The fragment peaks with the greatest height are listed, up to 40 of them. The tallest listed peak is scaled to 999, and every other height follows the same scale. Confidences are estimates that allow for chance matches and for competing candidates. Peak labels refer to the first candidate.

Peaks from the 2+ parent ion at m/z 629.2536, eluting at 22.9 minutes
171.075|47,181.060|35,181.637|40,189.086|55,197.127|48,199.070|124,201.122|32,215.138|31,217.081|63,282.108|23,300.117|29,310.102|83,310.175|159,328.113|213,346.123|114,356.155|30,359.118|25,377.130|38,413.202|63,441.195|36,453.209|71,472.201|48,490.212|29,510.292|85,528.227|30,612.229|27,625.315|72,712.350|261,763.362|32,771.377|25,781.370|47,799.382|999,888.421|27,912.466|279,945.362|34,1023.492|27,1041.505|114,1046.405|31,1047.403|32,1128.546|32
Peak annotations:
453.209,y4
945.362,y8
1047.403,y9 isotope
1046.405,y9
356.155,y3
First choice: NPTDDDFPHEA
Probability: 80%
Observed mass: 1256.493 Da

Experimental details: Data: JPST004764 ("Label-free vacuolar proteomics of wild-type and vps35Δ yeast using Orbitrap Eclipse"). Organism(s): Saccharomyces cerevisiae. The sample: strain: BY4741; material: isolated vacuoles; genotype: wild type; time: stationary phase. Enzyme: trypsin. Instrument: Orbitrap Eclipse (fragmentation by HCD).